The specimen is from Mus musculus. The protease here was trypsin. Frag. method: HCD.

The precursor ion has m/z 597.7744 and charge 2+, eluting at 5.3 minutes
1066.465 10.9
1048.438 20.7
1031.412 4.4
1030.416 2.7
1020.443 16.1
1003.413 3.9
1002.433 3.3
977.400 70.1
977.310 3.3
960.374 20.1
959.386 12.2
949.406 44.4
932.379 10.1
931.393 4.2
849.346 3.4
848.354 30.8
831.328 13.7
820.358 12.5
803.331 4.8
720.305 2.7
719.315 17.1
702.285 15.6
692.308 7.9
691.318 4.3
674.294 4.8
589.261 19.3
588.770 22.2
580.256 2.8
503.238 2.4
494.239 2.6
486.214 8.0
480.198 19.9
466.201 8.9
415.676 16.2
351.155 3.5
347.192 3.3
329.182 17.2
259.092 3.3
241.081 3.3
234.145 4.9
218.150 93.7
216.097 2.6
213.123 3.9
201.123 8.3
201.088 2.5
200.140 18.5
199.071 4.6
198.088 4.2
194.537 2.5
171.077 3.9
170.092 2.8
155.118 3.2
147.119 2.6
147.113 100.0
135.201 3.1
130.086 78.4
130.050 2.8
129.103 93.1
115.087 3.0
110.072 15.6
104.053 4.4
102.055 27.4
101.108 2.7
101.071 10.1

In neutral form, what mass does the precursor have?
The calculation (m/z − 1.00728) × 2 returns 1193.534 Da.

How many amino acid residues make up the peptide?
Residues: 10.

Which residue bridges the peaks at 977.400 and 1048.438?
gap=71.038; residue=alanine (A); residue mass=71.037

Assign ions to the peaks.
147.11 is y1, 218.15 is y2, 347.19 is y3, 692.31 is y6, 216.10 is b2, 503.24 is b4, 719.32 is b6, 848.35 is b7, 977.40 is b8, 1048.44 is b9, 129.10 is y1-H2O, 130.09 is y1-NH3, 200.14 is y2-H2O, 201.12 is y2-NH3, 329.18 is y3-H2O, 674.29 is y6-H2O, 198.09 is b2-H2O, 199.07 is b2-NH3, 486.21 is b4-NH3, 702.29 is b6-NH3, 351.16 is b6-H2O²⁺, 831.33 is b7-NH3, 415.68 is b7-H2O²⁺, 959.39 is b8-H2O, 960.37 is b8-NH3, 480.20 is b8-H2O²⁺, 1030.42 is b9-H2O, 1031.41 is b9-NH3, 101.07 is a1, 691.32 is a6, 820.36 is a7, 949.41 is a8, 1020.44 is a9, 588.77 is p-H2O²⁺, 589.26 is p-NH3²⁺, 201.09 is internal EA, 241.08 is internal EE-H2O, 259.09 is internal EE, 101.11 is K immonium, 102.06 is E immonium, 104.05 is M immonium

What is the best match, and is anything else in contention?
QSMRSEEEAK
Match probability: 0.99

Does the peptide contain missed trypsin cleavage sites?
Missed after R4; count 1.

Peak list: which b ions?
b2, b4, b6, b7, b8 and b9.

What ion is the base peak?
The signal at m/z 147.113 is annotated y1: the last residue (K), charge 1+.